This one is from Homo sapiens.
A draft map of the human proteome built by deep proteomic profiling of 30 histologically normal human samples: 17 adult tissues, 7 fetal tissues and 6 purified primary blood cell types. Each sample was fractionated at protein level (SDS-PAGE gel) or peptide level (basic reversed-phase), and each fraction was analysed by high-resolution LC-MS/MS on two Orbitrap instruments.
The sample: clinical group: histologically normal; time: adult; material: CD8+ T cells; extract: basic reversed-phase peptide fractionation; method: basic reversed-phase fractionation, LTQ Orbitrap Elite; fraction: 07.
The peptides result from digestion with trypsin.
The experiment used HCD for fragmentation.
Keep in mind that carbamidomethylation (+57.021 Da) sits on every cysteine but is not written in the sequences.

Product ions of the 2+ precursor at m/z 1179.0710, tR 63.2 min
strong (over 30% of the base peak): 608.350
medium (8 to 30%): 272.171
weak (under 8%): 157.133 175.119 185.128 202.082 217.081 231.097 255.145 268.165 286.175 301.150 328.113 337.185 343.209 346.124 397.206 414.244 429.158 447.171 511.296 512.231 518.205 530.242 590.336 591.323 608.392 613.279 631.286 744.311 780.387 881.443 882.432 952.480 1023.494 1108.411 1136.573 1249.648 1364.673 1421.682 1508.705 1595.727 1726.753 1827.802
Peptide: ALTEDTMSSGDLLAATGDPPAAPR
ID confidence: very strong, 99%
Alternatives: none
Modifications: none | Mass error: +2.5 ppm | Neutral mass: 2356.127 Da | Stretches of unproven order: A1-L2, E4-D5, M7-A14, T16-D18
Matched peaks: 175.12 y1 +R; 272.17 y2 +P; 343.21 y3 +A; 414.24 y4 +A; 511.30 y5 +P; 608.35 y6 +P; 881.44 y9 +TGD; 952.48 y10 +A; 185.13 b2 +AL; 286.18 b3 +T; 530.24 b5 +ED; 631.29 b6 +T; 255.15 y2-NH3; 591.32 y6-NH3; 268.17 b3-H2O; 397.21 b4-H2O; 512.23 b5-H2O; 613.28 b6-H2O; 744.31 b7-H2O; 157.13 a2; 217.08 internal-DT; 231.10 internal-TE; 301.15 internal-AATG; 328.11 internal-TED-H2O; 337.19 internal-PPAA; 346.12 internal-TED; 447.17 internal-TEDT